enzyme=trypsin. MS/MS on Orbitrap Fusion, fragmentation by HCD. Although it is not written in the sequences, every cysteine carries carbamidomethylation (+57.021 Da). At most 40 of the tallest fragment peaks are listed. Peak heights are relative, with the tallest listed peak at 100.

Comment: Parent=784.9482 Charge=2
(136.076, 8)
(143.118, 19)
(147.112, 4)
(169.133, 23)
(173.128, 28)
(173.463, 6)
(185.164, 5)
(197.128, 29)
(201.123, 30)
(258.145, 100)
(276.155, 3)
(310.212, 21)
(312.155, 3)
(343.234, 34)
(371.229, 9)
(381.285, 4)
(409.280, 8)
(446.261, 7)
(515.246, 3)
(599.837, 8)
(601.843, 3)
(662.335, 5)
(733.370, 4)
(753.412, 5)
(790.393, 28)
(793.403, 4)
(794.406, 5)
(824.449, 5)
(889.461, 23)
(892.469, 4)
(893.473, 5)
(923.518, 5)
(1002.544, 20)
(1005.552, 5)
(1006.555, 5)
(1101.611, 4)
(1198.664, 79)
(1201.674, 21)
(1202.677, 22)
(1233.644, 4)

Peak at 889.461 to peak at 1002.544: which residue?
Difference 113.083, in line with leucine or isoleucine (L/I) (residue mass 113.084).

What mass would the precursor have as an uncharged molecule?
Neutral mass = 2 × (m/z − 1.00728) = 1567.882 Da.

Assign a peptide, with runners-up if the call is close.
SLGIPVIVGATDAVEK - firm

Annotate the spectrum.
147.112,y1
169.133,internal PV-CO
173.128,a2
197.128,internal PV
201.123,b2
258.145,b3
276.155,y2
310.212,internal IPV
343.234,a4
371.229,b4
409.280,internal PVIV
446.261,y4
599.837,y12²⁺
662.335,y6
733.370,y7
790.393,y8
889.461,y9
1002.544,y10
1101.611,y11
1198.664,y12

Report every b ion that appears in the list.
b2, b3 and b4.